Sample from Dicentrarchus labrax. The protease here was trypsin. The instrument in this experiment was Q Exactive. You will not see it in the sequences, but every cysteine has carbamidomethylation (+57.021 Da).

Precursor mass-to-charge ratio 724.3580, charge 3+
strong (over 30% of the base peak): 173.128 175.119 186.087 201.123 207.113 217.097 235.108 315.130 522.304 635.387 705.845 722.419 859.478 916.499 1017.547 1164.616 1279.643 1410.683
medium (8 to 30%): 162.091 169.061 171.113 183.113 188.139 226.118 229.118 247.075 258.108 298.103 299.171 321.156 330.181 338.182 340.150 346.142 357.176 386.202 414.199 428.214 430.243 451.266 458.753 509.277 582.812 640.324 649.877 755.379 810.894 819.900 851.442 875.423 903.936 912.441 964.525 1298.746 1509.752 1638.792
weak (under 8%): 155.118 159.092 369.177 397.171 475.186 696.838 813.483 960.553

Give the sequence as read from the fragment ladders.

The neutral mass is 2170.052 Da for the 3+ precursor at m/z 724.3580.

y ladder (C-terminus first), start = water + proton (19.018):
y1 175.119: +156.101 = R
y2 338.182: +163.063 = Y
y3 451.266: +113.084 = L/I
y4 522.304: +71.038 = A
y5 635.387: +113.083 = L/I
y6 722.419: +87.032 = S
y7 859.478: +137.059 = H
y8 916.499: +57.021 = G
y9 1017.547: +101.048 = T
y10 1164.616: +147.069 = F
y11 1279.643: +115.027 = D
y12 1410.683: +131.040 = M
y13 1509.752: +99.069 = V
y14 1638.792: +129.040 = E
Final y -> MH+: 532.27 = a stretch of undetermined residues

From these steps alone: [532.27 Da]EVMDFTGHSLALYR. L stands for leucine or isoleucine, which have the same mass.

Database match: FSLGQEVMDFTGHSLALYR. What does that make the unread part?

The gap of 532.27 is FSLGQ, calculated 532.265.
Peptide mass: 2170.052 Da (calculated).

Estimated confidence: very high, 99%
Peak labels: 916.50 = y(8); 722.42 = y(6); 1410.68 = y(12); 1017.55 = y(9); 1279.64 = y(11); 207.11 = a(2); 1164.62 = y(10); 235.11 = b(2); 315.13 = int(GQE); 186.09 = int(GQ); 859.48 = y(7); 173.13 = int(SL-CO); 705.85 = y(12)^2; 522.30 = y(4); 201.12 = int(SL); 635.39 = y(5); 175.12 = y(1); 217.10 = b(2)-H2O; 912.44 = y(16)^2; 755.38 = y(13)^2; 338.18 = y(2); 451.27 = y(3); 582.81 = y(10)^2; 1509.75 = y(13); 330.18 = b(3)-H2O; 819.90 = y(14)^2; 640.32 = y(11)^2; 258.11 = int(QE); 414.20 = int(GQEV); 346.14 = int(VMD); 247.08 = int(MD); 229.12 = int(EV); 810.89 = y(14)-H2O^2; 299.17 = int(LGQ); 903.94 = y(16)-NH3^2; 1638.79 = y(14); 875.42 = y(15)-NH3^2; 357.18 = int(QEV); 183.11 = int(SL-H2O); 386.20 = int(SLGQ); 428.21 = int(LGQE); 430.24 = y(7)^2; 458.75 = y(8)^2; 171.11 = int(LG); 509.28 = y(9)^2; 321.16 = y(2)-NH3; 696.84 = y(12)-H2O^2; 475.19 = int(EVMD)